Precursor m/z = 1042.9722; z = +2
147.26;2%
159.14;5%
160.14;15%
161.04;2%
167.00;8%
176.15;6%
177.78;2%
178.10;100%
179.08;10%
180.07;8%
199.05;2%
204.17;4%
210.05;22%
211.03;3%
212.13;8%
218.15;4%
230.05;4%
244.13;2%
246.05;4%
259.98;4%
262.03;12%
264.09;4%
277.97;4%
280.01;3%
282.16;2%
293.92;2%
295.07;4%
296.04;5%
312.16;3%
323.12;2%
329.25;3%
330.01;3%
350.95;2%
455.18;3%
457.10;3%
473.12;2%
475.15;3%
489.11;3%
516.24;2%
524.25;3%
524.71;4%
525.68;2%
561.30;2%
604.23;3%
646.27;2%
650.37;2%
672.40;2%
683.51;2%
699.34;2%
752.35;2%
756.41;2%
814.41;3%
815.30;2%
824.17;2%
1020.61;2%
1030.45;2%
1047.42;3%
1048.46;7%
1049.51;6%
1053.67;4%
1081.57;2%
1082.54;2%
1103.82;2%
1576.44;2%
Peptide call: [Carbamidomethyl]-HQTVTQNTNGNNDEAWAK (prob. 0.30) or H[Carbamidomethyl]QTVTQNTNGNNDEAWAK (prob. 0.10)
Neutral mass: 2083.930 Da
Labelled peaks (first sequence):
* 147.26 = y1
* 218.15 = y2
* 475.15 = y4
* 604.23 = y5
* 323.12 = b2
* 752.35 = b6
* 1081.57 = b9
* 167.00 = a1
* 295.07 = a2
* 159.14 = immonium W
* 1082.54 = b9 iso1

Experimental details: Digestion protease: trypsin. The data were collected using HCD fragmentation. MS2 resolution: low (0.5 m/z tolerance).